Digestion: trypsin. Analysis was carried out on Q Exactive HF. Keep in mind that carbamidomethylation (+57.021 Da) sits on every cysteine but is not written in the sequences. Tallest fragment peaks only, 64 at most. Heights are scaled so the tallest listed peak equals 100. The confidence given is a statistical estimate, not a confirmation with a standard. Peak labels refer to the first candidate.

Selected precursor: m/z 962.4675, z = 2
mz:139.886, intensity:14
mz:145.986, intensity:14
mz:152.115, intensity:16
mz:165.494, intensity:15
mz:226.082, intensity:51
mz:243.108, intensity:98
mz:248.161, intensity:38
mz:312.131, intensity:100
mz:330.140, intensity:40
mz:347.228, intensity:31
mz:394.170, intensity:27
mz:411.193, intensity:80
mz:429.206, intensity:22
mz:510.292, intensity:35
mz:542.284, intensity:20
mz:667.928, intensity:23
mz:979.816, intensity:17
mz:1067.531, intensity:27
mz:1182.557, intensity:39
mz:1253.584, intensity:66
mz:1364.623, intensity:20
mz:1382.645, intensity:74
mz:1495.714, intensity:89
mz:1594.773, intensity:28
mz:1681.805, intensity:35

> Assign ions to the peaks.
b2-NH3 = 226.08, b2 = 243.11, y2 = 248.16, b3-H2O = 312.13, b3 = 330.14, y3 = 347.23, b4-H2O = 411.19, b4 = 429.21, y4 = 510.29, b5 = 542.28, y9 = 1067.53, y10 = 1182.56, y11 = 1253.58, y12-H2O = 1364.62, y12 = 1382.65, y13 = 1495.71, y14 = 1594.77, y15 = 1681.81

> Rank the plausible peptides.
NQSVIEADQNDSLYVTK
ID confidence: 99%

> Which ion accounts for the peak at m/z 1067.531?
m/z 1067.531: y9, the last 9 residues (QNDSLYVTK), charge 1+.

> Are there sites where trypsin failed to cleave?
No.

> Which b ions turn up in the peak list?
b2, b3, b4 and b5.

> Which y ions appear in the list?
y2, y3, y4, y9, y10, y11, y12, y13, y14 and y15.